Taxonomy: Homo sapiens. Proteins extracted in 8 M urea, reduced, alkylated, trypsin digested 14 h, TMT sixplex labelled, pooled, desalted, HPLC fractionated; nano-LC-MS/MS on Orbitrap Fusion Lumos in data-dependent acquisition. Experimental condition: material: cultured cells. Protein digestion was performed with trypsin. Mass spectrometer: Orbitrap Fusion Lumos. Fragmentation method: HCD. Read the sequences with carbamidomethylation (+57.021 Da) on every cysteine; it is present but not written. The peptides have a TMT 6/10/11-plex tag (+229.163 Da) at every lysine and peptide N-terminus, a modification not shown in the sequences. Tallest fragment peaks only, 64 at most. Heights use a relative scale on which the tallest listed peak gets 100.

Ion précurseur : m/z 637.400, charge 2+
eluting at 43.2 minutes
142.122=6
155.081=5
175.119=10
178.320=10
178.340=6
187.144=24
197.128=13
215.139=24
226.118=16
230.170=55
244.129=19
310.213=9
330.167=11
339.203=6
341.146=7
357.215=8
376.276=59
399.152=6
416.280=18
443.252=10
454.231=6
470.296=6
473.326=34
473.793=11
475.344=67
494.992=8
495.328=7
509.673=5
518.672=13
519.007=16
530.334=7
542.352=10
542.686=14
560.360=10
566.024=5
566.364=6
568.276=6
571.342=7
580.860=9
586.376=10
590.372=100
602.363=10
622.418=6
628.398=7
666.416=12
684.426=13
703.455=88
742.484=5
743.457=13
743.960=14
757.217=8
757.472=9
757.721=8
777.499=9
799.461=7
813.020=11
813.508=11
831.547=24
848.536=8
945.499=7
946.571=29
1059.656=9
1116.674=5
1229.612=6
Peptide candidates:
1) MPLLDVK | 80%
Measured neutral mass: 1272.785 Da
Fragment matches:
376.28 y1
475.34 y2
590.37 y3
703.46 y4
571.34 b3
684.43 b4
799.46 b5
666.42 b4-H2O
628.40 precursor-H2O 2+
230.17 tag ion